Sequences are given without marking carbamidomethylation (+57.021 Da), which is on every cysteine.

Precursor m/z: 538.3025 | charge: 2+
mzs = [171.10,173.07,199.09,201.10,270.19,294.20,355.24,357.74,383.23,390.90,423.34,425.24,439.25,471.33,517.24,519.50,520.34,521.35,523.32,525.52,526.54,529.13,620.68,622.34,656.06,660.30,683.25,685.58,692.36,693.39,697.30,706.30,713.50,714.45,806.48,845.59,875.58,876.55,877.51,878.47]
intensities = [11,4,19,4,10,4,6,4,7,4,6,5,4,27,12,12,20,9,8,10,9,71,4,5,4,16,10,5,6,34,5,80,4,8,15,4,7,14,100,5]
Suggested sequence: VVAIYDYTK[+4.0251]
Confidence in the match: tentative
Observed mass: 1074.590 Da
What each peak is: 171.10: a(2), 199.09: b(2), 270.19: b(3), 355.24: a(4), 383.23: b(4), 439.25: y(7)++, 529.13: p-H2O++, 693.39: y(5), 806.48: y(6), 877.51: y(7), 878.47: y(7) iso1

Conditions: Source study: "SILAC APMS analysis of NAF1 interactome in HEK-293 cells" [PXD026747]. Taxon: Homo sapiens. Experimental condition: strain: Flp-In T-REx 293; material: cells; time: 3 h induction. Enzyme used for proteolysis: trypsin. The mass spectrometer was LTQ Orbitrap Elite. Fragment m/z values are accurate only to about 0.5.